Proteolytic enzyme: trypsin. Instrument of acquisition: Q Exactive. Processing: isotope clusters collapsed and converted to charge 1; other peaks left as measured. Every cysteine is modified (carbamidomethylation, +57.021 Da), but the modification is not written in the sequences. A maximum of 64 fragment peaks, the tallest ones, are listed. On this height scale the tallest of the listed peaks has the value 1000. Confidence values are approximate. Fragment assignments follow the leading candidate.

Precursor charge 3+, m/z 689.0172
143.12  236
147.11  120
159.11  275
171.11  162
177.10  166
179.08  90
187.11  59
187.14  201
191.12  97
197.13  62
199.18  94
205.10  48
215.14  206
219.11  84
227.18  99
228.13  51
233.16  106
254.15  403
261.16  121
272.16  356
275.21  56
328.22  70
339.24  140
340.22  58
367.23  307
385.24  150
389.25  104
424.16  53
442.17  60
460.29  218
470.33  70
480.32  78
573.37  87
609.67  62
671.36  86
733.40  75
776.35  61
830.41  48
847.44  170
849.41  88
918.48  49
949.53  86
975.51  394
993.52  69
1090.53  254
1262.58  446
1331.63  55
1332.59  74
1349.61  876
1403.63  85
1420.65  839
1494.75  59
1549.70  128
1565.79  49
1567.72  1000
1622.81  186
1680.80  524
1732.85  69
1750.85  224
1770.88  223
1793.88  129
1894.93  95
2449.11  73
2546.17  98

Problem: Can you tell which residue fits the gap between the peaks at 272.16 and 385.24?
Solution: Observed difference: 113.08. Matching residue: leucine or isoleucine (L/I). Residue mass: 113.08.

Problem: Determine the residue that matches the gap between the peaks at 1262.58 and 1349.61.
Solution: Gap: 87.03 | Match: serine (S) | Residue mass: 87.03

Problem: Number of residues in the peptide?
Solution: Number of residues: 20.

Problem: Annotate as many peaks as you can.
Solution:
| m/z | ion |
|---|---|
| 147.11 | y1 |
| 275.21 | y2 |
| 389.25 | y3 |
| 460.29 | y4 |
| 573.37 | y5 |
| 733.40 | y6 |
| 847.44 | y7 |
| 918.48 | y8 |
| 1262.58 | y12 |
| 1349.61 | y13 |
| 1420.65 | y14 |
| 1567.72 | y15 |
| 1680.80 | y16 |
| 1793.88 | y17 |
| 1894.93 | y18 |
| 171.11 | b2 |
| 272.16 | b3 |
| 385.24 | b4 |
| 975.51 | b10 |
| 1090.53 | b11 |
| 830.41 | y7-NH3 |
| 1332.59 | y13-NH3 |
| 1403.63 | y14-NH3 |
| 1549.70 | y15-H2O |
| 254.15 | b3-H2O |
| 367.23 | b4-H2O |
| 480.32 | b5-H2O |
| 143.12 | a2 |
| 187.14 | LT-CO internal |
| 191.12 | FA-CO internal |
| 197.13 | LT-H2O internal |
| 199.18 | LL-CO internal |
| 215.14 | LT internal |
| 219.11 | FA internal |
| 227.18 | LL internal |
| 233.16 | LF-CO internal |
| 261.16 | LF internal |
| 328.22 | LTL internal |

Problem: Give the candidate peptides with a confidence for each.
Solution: GLTLLFASGDDGANCIANKK
Estimated confidence: 99%